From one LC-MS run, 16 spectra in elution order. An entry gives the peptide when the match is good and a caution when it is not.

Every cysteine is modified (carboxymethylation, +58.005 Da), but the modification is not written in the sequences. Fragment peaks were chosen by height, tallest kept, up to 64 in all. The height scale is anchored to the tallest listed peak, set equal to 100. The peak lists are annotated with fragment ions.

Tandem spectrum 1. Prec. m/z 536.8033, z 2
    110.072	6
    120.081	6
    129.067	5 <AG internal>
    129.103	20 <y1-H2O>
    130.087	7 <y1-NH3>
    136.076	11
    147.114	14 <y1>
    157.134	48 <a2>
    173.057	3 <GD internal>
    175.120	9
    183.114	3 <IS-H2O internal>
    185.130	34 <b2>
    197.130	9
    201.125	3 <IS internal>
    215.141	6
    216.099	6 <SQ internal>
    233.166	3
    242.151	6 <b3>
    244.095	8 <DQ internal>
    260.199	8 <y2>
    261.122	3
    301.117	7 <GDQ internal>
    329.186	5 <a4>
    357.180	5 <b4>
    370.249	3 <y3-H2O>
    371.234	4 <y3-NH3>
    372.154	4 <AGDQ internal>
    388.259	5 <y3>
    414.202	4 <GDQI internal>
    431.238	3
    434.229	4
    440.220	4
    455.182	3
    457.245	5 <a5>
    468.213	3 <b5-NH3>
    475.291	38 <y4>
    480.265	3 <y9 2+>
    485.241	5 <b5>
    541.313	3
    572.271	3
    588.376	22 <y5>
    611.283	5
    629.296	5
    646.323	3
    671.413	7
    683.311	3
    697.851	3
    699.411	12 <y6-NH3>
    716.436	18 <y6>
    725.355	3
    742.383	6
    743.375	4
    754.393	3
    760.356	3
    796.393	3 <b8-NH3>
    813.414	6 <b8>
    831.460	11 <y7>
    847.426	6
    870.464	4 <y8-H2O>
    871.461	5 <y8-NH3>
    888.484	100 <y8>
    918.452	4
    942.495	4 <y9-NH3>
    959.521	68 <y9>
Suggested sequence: IAGDQISQIK - very high, 99%
Modifications: none
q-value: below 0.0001
Precursor neutral mass: 1071.592 Da

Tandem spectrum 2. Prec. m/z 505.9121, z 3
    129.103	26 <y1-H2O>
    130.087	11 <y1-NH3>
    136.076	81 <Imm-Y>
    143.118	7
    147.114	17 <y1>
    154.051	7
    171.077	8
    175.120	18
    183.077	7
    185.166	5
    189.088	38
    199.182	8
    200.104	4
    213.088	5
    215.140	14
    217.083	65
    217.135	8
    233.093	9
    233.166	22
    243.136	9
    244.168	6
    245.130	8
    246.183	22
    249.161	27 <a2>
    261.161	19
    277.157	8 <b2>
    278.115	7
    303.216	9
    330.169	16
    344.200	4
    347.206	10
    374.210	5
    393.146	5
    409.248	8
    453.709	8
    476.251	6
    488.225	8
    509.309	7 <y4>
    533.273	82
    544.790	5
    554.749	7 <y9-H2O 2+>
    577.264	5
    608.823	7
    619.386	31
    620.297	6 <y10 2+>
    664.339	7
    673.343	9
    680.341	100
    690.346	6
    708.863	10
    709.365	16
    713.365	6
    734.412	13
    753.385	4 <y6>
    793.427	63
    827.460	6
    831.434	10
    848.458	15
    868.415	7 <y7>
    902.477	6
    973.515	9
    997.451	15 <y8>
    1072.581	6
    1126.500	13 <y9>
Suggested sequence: YLIEEDEDAYKK - very high, 99%
Modifications: none
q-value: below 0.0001
Precursor neutral mass: 1514.714 Da

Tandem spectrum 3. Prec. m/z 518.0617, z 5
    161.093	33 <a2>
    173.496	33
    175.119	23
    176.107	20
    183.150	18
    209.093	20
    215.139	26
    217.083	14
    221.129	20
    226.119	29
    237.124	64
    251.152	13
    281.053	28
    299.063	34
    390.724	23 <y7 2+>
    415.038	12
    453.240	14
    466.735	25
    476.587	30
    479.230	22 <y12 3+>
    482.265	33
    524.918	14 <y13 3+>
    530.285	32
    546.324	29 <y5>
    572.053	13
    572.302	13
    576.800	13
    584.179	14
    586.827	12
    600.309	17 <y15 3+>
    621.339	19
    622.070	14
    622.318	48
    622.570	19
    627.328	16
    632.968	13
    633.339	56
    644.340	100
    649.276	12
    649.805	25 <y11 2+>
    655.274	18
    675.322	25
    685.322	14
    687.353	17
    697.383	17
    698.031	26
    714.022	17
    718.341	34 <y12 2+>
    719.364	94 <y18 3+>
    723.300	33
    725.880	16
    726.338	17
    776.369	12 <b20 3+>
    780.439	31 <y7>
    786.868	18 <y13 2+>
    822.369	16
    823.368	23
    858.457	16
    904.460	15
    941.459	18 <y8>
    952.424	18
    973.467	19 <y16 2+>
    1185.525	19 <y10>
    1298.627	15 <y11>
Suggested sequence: TSNKPLM(+15.99)IIHHLDECPHSQALK - very high, 99%
Modifications: oxidation on M7
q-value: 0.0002
Precursor neutral mass: 2585.272 Da

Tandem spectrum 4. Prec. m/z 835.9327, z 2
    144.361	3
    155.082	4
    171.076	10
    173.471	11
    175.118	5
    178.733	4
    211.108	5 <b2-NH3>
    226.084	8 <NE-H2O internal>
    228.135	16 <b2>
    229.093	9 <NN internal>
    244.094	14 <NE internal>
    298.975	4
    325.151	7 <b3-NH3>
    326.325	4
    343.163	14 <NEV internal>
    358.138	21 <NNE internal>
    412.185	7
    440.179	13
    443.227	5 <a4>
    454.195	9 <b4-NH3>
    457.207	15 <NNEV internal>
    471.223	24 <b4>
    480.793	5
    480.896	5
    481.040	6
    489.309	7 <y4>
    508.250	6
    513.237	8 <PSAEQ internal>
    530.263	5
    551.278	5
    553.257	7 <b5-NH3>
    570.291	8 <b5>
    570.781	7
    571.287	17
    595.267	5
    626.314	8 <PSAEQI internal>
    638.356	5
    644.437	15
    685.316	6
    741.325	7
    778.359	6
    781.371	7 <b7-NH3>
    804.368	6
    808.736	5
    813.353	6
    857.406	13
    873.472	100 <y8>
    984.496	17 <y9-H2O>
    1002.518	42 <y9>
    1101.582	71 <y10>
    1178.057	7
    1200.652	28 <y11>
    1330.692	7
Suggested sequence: INNEVVEPSAEQITK - high, 90%
Modifications: none
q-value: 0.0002
Precursor neutral mass: 1669.851 Da

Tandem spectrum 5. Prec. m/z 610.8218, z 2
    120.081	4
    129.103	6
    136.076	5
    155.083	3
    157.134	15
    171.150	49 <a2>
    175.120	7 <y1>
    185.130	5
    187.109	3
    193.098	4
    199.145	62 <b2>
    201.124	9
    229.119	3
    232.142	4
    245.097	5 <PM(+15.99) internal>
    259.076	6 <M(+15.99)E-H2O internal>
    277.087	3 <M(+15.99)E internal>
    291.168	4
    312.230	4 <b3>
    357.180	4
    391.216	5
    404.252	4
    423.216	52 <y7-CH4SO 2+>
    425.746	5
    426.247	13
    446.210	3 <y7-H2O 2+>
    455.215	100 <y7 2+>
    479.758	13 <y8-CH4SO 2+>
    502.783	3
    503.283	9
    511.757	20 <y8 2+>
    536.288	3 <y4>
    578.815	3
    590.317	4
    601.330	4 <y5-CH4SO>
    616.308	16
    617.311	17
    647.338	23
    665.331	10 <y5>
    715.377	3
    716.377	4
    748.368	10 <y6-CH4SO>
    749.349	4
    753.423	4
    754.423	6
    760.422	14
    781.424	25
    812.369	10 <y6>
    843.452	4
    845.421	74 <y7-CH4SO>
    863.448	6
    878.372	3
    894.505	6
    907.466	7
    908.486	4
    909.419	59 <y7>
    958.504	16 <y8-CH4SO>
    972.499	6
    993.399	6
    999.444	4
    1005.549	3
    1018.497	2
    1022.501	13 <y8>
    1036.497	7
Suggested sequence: VVLPM(+15.99)EM(+15.99)TIR - very high, 99%
Modifications: oxidation on M5 and oxidation on M7
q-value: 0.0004
Precursor neutral mass: 1219.629 Da

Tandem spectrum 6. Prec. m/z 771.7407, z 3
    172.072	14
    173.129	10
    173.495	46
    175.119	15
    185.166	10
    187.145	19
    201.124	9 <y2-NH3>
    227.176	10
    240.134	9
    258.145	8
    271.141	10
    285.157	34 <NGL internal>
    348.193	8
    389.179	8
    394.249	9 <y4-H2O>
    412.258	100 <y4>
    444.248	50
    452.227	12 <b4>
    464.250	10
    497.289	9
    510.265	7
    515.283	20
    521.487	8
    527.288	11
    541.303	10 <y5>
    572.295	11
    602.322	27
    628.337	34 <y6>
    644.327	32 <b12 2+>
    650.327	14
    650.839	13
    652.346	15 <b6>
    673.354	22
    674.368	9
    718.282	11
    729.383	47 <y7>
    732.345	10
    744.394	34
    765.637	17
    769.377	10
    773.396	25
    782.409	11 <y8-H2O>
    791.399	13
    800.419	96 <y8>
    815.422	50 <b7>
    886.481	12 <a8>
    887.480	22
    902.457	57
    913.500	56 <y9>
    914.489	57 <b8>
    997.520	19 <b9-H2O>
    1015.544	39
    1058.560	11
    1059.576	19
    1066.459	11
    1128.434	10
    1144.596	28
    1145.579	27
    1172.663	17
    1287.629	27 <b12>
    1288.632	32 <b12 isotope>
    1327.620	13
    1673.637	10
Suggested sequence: SNIHSIYVTTNGLIATSEPPAK - high, 90%
Modifications: none
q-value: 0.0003
Precursor neutral mass: 2312.200 Da

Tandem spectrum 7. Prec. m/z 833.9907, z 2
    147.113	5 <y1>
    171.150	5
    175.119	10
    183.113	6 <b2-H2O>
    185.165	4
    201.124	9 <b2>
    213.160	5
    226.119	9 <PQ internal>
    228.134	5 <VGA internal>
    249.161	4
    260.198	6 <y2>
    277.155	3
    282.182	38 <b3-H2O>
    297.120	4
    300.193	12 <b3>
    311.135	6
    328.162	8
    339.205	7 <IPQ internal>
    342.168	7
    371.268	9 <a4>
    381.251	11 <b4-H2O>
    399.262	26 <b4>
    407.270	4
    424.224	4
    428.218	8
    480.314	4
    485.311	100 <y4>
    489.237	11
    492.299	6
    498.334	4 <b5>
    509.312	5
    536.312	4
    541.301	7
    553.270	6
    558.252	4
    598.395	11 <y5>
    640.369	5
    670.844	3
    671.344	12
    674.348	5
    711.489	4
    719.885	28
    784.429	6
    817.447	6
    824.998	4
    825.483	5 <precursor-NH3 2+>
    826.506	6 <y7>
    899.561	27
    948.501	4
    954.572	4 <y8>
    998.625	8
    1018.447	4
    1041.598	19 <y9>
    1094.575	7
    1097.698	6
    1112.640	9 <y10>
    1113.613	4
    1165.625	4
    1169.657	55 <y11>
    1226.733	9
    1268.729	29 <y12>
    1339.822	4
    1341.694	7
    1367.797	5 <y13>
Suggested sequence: VTVVVGASQDIIPQLK - very high, 99%
Modifications: none
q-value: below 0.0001
Precursor neutral mass: 1665.967 Da
Probably mixed in: QAQIEVVPSASALIIK, charge 2, m/z 833.99; its peaks: b3 328.16, y9 899.56, y10 998.63, y11 1097.70, y12 1226.73, y13 1339.82

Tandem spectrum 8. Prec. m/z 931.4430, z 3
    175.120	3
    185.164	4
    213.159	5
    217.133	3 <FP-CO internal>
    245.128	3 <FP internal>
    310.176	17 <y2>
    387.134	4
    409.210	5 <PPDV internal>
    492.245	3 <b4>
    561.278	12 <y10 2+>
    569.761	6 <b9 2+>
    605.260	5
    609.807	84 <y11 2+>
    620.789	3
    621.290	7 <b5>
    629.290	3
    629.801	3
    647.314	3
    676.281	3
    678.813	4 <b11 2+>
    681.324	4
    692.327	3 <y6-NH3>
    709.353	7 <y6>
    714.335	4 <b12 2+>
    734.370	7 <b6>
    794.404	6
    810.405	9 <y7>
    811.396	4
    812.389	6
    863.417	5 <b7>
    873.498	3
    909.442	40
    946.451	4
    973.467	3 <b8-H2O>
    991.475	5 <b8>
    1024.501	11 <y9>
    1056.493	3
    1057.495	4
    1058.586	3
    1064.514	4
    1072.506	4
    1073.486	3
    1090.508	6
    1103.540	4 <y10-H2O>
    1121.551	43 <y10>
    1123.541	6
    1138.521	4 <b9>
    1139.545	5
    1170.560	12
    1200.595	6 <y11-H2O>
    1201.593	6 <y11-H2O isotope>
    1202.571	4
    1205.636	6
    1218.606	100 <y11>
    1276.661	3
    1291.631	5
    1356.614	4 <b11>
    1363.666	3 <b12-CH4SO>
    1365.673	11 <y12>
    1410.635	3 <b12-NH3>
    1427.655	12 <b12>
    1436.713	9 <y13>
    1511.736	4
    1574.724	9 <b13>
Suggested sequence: FSKEEIEQM(+15.99)FAAFPPDVTGNLDYK - very high, 99%
Modifications: oxidation on M9
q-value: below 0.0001
Precursor neutral mass: 2791.307 Da

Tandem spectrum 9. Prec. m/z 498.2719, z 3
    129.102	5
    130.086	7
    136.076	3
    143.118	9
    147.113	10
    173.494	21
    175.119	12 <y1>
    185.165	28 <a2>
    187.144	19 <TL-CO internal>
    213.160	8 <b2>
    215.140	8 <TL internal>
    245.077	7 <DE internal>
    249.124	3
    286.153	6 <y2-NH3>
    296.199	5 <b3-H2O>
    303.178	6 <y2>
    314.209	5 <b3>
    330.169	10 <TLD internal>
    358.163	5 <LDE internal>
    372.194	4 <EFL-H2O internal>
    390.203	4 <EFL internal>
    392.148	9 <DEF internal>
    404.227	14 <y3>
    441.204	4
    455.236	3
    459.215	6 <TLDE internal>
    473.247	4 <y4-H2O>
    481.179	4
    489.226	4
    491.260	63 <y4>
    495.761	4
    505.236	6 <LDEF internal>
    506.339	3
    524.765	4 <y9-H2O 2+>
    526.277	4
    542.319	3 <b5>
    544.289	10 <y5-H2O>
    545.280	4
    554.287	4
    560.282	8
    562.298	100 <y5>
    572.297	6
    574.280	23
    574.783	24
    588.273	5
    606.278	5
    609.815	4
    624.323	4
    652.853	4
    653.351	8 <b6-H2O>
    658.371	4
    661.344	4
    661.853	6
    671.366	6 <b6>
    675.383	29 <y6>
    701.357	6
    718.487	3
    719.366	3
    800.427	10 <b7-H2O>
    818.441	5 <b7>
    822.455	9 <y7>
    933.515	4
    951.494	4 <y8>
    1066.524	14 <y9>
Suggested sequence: LVTLDEFLASTQR - very high, 99%
Modifications: none
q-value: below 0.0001
Precursor neutral mass: 1491.794 Da

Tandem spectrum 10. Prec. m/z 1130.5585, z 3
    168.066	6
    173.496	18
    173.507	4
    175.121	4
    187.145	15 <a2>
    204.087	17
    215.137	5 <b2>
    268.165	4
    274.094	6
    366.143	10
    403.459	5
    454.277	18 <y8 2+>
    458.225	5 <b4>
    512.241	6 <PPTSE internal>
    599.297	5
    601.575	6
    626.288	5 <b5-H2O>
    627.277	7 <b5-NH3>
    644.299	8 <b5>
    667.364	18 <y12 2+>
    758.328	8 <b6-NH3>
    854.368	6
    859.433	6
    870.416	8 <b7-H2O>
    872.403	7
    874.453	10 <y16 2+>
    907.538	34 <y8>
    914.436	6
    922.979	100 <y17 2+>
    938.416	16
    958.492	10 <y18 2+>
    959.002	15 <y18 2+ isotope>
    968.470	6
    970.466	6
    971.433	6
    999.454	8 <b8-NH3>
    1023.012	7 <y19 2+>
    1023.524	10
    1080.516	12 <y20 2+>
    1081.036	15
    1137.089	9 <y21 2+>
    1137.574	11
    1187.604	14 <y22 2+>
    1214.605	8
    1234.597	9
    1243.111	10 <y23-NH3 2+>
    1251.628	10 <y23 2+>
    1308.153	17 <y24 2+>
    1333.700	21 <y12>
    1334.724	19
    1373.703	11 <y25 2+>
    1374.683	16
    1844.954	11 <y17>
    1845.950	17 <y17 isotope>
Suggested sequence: TLENWMLQTLDEAPPTSEPEAEPPRAPELK - high, 90%
Modifications: none
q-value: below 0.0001
Precursor neutral mass: 3388.654 Da

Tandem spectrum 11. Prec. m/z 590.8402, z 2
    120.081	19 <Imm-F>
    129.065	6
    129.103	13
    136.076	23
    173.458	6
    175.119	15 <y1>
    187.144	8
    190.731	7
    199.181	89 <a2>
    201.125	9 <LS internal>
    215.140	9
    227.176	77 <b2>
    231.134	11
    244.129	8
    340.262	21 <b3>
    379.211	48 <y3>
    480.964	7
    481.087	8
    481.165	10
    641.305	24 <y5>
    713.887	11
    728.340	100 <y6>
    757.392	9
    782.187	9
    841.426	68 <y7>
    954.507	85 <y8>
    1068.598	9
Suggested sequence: LLLLSFDGFR - very high, 99%
Modifications: none
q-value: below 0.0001
Precursor neutral mass: 1179.666 Da

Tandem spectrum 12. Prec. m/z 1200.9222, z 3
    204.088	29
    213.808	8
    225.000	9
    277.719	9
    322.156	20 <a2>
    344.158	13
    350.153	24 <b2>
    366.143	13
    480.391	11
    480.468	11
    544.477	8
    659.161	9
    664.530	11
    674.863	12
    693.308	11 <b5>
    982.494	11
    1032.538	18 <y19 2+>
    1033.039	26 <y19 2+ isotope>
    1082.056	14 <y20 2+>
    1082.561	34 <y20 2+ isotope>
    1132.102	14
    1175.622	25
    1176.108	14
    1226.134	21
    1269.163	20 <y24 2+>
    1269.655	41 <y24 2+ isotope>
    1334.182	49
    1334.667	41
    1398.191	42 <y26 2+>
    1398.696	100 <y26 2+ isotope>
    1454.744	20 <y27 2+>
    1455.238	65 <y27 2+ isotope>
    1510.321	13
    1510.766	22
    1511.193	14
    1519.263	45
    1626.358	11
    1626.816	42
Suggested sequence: YWSQQIEESTSVVTSQSAEIGAAEMTLTELRR - low, 60%
Precursor neutral mass: 3599.745 Da

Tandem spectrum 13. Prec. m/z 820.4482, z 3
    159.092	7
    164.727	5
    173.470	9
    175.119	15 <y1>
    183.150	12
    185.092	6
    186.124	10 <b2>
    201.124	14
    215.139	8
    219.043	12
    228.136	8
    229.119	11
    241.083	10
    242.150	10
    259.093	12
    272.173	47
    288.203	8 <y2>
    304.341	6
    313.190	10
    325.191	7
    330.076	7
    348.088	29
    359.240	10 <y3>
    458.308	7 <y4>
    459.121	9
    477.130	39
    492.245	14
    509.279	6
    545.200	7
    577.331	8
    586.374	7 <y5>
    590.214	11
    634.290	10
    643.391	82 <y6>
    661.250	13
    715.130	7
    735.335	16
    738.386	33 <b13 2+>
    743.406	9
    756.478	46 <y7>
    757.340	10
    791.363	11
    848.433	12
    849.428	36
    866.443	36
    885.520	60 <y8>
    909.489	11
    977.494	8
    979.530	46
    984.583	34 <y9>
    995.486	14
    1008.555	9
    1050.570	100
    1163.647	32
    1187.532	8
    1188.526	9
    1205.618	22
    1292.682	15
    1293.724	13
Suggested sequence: GKFPVQLENIDSFVELGQVALR - high, 90%
Modifications: none
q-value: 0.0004
Precursor neutral mass: 2458.323 Da

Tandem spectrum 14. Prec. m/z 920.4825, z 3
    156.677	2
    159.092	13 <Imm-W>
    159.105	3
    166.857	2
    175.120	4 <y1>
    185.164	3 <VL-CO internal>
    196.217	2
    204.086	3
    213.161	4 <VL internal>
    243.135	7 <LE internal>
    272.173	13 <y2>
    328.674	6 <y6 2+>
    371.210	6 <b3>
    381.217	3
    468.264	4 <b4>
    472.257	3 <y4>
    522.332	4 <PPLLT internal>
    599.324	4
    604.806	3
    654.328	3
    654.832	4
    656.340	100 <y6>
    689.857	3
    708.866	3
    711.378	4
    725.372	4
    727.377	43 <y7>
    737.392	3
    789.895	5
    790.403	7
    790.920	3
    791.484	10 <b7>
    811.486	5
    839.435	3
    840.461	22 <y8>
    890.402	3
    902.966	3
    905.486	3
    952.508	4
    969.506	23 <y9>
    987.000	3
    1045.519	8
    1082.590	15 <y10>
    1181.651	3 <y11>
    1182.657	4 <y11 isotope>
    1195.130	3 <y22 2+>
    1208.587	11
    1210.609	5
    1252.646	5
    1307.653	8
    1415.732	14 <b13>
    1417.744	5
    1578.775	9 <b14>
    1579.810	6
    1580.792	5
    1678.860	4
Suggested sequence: LAWPPLLTTDSGYYVLELAPSAEPR - very high, 99%
Modifications: none
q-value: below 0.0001
Precursor neutral mass: 2758.426 Da

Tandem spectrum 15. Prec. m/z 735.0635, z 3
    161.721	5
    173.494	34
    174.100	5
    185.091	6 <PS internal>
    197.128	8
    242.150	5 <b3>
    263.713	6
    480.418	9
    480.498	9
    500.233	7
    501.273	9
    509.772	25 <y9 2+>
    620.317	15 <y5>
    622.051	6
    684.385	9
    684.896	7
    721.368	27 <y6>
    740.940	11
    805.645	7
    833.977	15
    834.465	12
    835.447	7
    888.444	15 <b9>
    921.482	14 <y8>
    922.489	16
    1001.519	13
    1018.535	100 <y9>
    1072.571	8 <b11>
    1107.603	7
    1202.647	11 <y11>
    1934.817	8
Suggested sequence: AAVFDLDGVLALPSITTSWAR - high, 90%
Modifications: none
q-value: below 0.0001
Precursor neutral mass: 2202.169 Da

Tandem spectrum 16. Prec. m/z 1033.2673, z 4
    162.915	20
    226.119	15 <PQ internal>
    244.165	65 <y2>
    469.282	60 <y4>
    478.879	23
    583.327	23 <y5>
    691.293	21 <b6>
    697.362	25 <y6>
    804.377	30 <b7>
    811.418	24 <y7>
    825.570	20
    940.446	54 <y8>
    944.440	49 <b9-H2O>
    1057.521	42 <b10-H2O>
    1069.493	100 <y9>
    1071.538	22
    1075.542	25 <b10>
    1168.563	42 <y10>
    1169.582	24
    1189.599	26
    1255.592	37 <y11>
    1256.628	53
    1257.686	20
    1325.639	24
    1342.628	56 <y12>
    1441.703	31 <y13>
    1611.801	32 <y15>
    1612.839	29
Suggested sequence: ALDEFDLGTILTTDNPDLFINSIGLVSSVEENNNPQPK - high, 90%
Modifications: none
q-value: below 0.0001
Precursor neutral mass: 4129.040 Da

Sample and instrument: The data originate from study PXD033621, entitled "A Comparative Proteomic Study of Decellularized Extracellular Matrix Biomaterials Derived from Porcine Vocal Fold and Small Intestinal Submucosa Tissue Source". Species of origin: Sus scrofa. The enzyme used for digestion was trypsin. MS used: Orbitrap Fusion.